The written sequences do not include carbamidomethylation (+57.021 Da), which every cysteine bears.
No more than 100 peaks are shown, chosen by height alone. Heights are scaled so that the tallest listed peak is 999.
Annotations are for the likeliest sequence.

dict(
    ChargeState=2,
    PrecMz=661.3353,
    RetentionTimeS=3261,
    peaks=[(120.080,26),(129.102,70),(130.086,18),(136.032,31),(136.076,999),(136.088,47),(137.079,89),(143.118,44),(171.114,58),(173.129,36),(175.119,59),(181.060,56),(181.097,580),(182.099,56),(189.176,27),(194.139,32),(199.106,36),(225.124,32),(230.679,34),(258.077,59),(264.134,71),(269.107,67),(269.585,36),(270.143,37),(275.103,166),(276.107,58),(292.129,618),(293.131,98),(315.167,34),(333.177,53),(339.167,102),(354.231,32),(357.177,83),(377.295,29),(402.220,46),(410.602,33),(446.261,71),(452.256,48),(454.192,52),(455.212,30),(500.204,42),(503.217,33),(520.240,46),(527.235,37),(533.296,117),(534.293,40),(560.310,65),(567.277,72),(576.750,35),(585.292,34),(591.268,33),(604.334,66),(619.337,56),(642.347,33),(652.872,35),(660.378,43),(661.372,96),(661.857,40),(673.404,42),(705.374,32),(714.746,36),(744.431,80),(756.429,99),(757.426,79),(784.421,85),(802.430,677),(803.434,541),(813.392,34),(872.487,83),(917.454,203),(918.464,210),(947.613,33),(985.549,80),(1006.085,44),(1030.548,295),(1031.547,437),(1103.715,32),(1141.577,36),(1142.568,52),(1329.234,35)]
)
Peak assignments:
333.177 → y3
446.261 → y4
533.296 → y5
604.334 → y6
705.374 → y7
802.430 → y8
917.454 → y9
1030.548 → y10
292.129 → b2
520.240 → b4
129.102 → y1-H2O
130.086 → y1-NH3
315.167 → y3-H2O
784.421 → y8-H2O
1141.577 → y11-NH3
275.103 → b2-NH3
503.217 → b4-NH3
264.134 → a2
171.114 → int(PT-CO)
181.097 → int(PT-H2O)
199.106 → int(PT)
270.143 → int(PTA)
357.177 → int(QLD)
585.292 → int(PTASIS(+27.99))
136.076 → Imm-Y
137.079 → Imm-Y iso1
182.099 → int(PT-H2O) iso1
276.107 → b2-NH3 iso1
293.131 → b2 iso1
803.434 → y8 iso1
918.464 → y9 iso1
Best match: YQLDPTASIS(+27.99)AK
Assignment confidence: probable
Modifications: formylation on S10
Precursor mass error: -0.1 ppm
Matched intensity: 67%
Cleavages seen: 8 of 11
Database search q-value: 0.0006
Protein match: Non-selective voltage-gated ion channel VDAC2 (Vdac2, Q60930)
Taxon: Mus musculus
Measured neutral mass: 1320.656 Da

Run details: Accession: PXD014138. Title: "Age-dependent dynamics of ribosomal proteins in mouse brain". The sample was obtained from Mus musculus. The sample: strain: CD-1 IGS. enzyme=trypsin. Spectrometer: Orbitrap Fusion.